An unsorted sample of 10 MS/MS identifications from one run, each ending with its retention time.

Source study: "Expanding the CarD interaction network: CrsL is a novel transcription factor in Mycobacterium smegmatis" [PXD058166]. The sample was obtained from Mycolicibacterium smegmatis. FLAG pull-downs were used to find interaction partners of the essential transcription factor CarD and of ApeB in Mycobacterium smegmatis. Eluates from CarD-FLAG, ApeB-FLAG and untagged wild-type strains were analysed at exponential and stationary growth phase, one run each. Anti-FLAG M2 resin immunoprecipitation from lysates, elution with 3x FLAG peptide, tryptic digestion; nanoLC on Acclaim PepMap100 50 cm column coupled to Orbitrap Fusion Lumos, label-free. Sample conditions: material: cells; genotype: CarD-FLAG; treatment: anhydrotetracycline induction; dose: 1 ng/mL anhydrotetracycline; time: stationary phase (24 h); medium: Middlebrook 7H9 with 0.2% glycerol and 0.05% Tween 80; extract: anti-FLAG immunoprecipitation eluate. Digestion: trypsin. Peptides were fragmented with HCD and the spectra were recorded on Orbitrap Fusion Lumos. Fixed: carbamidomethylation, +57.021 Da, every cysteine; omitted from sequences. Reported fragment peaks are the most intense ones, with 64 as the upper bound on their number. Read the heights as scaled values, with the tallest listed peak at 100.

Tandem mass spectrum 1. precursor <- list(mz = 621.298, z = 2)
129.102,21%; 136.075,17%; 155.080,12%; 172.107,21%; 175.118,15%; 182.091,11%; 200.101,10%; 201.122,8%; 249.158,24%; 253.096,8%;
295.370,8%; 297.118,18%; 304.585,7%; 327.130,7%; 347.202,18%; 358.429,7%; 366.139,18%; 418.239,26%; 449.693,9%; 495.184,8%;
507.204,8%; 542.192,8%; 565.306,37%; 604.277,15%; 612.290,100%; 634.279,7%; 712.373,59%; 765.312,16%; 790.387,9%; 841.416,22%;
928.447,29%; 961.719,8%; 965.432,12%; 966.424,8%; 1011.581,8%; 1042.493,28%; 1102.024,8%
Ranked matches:
#1 QANSEFFAATR: near certain
Peak labels:
y1 175.118
y3 347.202
y4 418.239
y5 565.306
y6 712.373
y7 841.416
y8 928.447
y9 1042.493
b2 200.101
b9 966.424
b2-H2O 182.091
b3-NH3 297.118
a2 172.107
precursor-H2O(2+) 612.290
RT: 29.9 min

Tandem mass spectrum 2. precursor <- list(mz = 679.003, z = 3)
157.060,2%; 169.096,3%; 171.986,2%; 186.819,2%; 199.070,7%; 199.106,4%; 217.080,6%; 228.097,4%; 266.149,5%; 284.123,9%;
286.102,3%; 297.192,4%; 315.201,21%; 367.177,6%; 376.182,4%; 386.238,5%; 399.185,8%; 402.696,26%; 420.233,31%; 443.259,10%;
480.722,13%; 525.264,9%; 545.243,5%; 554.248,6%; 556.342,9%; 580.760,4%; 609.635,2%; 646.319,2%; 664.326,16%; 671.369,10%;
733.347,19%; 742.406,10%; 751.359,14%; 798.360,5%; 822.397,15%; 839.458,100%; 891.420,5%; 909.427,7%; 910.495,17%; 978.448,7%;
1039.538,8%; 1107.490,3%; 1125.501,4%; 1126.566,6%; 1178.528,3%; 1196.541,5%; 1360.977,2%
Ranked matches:
#1 TPEAPPASASSEAPADLGAPAK: very likely
#2 PTEAPPASASSEAPADLGAPAK: long shot
Peak labels (best match):
y3 315.201
y4 386.238
y5 443.259
y6 556.342
y7 671.369
y8 742.406
y9 839.458
y9(2+) 420.233
y10 910.495
y11 1039.538
y12 1126.566
b2 199.106
b4 399.185
b7 664.326
b8 751.359
b9 822.397
b10 909.427
b12 1125.501
b13 1196.541
y3-H2O 297.192
b7-H2O 646.319
b8-H2O 733.347
b10-H2O 891.420
b11-H2O 978.448
b12-H2O 1107.490
b13-H2O 1178.528
int. AP 169.096
int. SE-H2O 199.070
int. SE 217.080
int. APP 266.149
int. PAD 284.123
int. PADLGA 525.264
RT: 29.1 min

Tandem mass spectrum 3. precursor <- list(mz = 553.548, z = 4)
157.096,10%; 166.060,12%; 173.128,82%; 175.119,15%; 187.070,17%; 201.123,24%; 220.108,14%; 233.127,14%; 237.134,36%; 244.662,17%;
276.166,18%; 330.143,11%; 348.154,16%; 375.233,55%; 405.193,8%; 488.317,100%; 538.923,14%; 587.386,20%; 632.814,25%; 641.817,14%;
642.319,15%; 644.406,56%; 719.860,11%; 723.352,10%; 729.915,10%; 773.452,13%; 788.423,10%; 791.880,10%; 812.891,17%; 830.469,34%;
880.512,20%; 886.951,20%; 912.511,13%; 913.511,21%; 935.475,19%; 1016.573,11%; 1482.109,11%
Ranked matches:
#1 KAKYDLSEPYSVGEGVIVTR: near certain
Peak labels:
y1 175.119
y2 276.166
y3 375.233
y4 488.317
y4(2+) 244.662
y5 587.386
y6 644.406
y7 773.452
y8 830.469
y10 1016.573
b8 935.475
b11(2+) 641.817
b13(2+) 719.860
b15(2+) 812.891
y9-NH3 912.511
b7-H2O 788.423
b11-H2O(2+) 632.814
int. VG 157.096
int. LS-CO 173.128
int. GE 187.070
int. LS 201.123
int. PYS-H2O 330.143
int. PYS 348.154
b11(2+) isotope 642.319
RT: 36.7 min

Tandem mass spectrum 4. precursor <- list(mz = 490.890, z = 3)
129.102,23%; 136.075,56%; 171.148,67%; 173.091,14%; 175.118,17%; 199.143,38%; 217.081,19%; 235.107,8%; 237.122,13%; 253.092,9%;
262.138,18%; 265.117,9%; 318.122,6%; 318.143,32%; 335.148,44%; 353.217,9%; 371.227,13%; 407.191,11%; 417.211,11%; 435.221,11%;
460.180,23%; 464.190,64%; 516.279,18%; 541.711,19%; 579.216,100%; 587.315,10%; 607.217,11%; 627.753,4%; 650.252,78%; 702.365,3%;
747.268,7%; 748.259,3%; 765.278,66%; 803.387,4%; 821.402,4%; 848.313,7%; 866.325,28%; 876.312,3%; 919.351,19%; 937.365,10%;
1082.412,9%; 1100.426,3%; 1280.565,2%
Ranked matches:
#1 VVATYATDADECR: near certain
Peak labels:
y1 175.118
y2 335.148
y3 464.190
y4 579.216
y5 650.252
y6 765.278
y7 866.325
y8 937.365
y9 1100.426
b2 199.143
b4 371.227
b8 821.402
y2-NH3 318.122
y6-H2O 747.268
y6-NH3 748.259
y7-H2O 848.313
y8-H2O 919.351
y8-H2O(2+) 460.180
y9-H2O 1082.412
y9-H2O(2+) 541.711
y11-H2O(2+) 627.753
b4-H2O 353.217
b5-H2O 516.279
b6-H2O 587.315
b8-H2O 803.387
a2 171.148
int. AT 173.091
int. TD 217.081
int. YA 235.107
int. TY-CO 237.122
int. TY 265.117
int. ATYA 407.191
int. VATY 435.221
Imm-Y 136.075
RT: 21.1 min

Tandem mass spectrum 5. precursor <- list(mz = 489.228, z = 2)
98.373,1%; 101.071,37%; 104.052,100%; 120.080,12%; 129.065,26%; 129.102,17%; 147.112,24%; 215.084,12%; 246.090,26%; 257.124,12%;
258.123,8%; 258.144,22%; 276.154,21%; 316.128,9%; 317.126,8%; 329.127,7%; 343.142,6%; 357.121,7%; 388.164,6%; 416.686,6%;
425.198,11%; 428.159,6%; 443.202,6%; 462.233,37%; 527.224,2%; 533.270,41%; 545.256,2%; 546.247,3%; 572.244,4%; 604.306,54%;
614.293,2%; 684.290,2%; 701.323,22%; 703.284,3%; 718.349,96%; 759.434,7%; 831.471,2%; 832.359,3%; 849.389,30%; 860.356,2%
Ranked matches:
#1 GAMNAAWEK: near certain
Peak labels:
y1 147.112
y2 276.154
y3 462.233
y4 533.270
y5 604.306
y6 718.349
y7 849.389
y7(2+) 425.198
b2 129.065
y1-H2O 129.102
y2-H2O 258.144
y6-NH3 701.323
y7-NH3 832.359
y7-NH3(2+) 416.686
b4-NH3 357.121
b5-NH3 428.159
b7-H2O 684.290
a2 101.071
int. MN 246.090
int. NAA 257.124
int. AW 258.123
int. WE 316.128
int. AMN 317.126
int. AMNA 388.164
int. NAAW 443.202
Imm-M 104.052
RT: 22.2 min

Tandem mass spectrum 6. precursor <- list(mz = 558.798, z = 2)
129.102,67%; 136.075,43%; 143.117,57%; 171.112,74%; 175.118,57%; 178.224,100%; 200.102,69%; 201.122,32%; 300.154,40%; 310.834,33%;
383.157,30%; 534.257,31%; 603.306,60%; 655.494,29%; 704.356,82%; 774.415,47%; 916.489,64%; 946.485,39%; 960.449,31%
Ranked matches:
#1 VAELTAEVER: near certain
Peak labels:
y1 175.118
y5 603.306
y6 704.356
y8 946.485
b2 171.112
b3 300.154
a2 143.117
RT: 25.8 min

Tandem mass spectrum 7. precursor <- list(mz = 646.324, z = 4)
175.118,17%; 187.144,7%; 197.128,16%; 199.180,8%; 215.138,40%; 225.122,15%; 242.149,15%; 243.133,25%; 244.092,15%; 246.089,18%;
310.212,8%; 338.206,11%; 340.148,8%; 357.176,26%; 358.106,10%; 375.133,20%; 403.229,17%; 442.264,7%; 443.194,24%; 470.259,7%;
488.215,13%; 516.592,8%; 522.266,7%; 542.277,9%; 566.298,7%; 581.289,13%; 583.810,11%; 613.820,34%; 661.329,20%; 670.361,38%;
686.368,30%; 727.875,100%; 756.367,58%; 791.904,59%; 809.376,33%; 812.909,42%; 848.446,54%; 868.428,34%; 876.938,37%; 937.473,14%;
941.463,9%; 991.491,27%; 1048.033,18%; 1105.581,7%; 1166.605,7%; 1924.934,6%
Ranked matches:
#1 MNELLTQQLTDETKKGYADLDR: near certain
Peak labels:
y1 175.118
y3 403.229
y7 809.376
y8 937.473
y10 1166.605
y10(2+) 583.810
y13(2+) 756.367
y14(2+) 812.909
y14(3+) 542.277
y15(2+) 876.938
y17(2+) 991.491
y17(3+) 661.329
y18(2+) 1048.033
b2 246.089
b3 375.133
b4 488.215
y15-NH3(2+) 868.428
b3-NH3 358.106
int. LT-CO 187.144
int. LT-H2O 197.128
int. LT 215.138
int. EL-H2O 225.122
int. QL 242.149
int. EL 243.133
int. NE 244.092
int. NEL 357.176
int. NELL 470.259
RT: 43.1 min

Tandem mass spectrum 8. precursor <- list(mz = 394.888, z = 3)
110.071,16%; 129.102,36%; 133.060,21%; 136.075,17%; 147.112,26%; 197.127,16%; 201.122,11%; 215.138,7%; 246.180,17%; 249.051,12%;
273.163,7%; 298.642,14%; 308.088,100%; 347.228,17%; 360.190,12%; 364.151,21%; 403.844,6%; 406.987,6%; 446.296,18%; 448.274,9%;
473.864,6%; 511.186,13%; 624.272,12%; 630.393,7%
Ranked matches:
#1 SGGHGDLLVTVK: near certain
Peak labels:
y1 147.112
y2 246.180
y3 347.228
y4 446.296
b6 511.186
b7 624.272
y1-H2O 129.102
y4-NH3(2+) 215.138
Imm-H 110.071
RT: 22.0 min

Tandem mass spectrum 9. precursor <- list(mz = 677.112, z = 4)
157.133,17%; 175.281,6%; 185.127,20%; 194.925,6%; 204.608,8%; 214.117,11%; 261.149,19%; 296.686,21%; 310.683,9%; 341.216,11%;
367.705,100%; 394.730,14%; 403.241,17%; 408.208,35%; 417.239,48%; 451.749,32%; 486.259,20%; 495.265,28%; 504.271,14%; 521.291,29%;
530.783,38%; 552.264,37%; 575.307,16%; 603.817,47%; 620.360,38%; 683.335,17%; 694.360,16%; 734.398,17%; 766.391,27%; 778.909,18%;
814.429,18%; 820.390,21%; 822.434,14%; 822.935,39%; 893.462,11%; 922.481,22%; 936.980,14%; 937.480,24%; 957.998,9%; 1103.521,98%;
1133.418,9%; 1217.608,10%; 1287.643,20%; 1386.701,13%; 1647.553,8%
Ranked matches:
#1 RGGHLVNVSSAAGLVALPWHGAYSASK: near certain
Peak labels:
y7 683.335
y8 820.390
y10 1103.521
y10(2+) 552.264
y12 1287.643
y13 1386.701
y15(2+) 778.909
y16(2+) 814.429
y18(2+) 893.462
y19(2+) 936.980
b4 408.208
b4(2+) 204.608
b5 521.291
b5(2+) 261.149
b6 620.360
b6(2+) 310.683
b7 734.398
b7(2+) 367.705
b8(2+) 417.239
b10(2+) 504.271
b12(2+) 575.307
b13(2+) 603.817
b9-H2O(2+) 451.749
b10-H2O(2+) 495.265
b11-H2O(2+) 530.783
int. AL-CO 157.133
int. AL 185.127
int. VN 214.117
int. AGLV 341.216
y19(2+) isotope 937.480
RT: 42.9 min

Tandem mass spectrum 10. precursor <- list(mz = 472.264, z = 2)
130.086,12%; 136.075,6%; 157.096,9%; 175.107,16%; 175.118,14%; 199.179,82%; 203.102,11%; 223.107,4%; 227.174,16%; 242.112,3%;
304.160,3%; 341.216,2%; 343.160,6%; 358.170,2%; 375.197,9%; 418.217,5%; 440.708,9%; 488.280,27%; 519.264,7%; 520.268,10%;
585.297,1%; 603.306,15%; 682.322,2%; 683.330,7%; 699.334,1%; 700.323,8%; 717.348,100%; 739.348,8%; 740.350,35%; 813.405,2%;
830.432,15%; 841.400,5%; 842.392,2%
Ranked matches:
#1 IINDLAER: near certain
Peak labels:
y1 175.118
y2 304.160
y3 375.197
y4 488.280
y5 603.306
y6 717.348
y7 830.432
b2 227.174
b3 341.216
y3-NH3 358.170
y5-H2O 585.297
y6-H2O 699.334
y6-NH3 700.323
y7-NH3 813.405
a2 199.179
int. IND 343.160
Probable second peptide in the scan: TTGYTGWR (2+), giving b2 203.102, y3 418.217, y4 519.264, y5 682.322, y6 739.348
RT: 22.5 min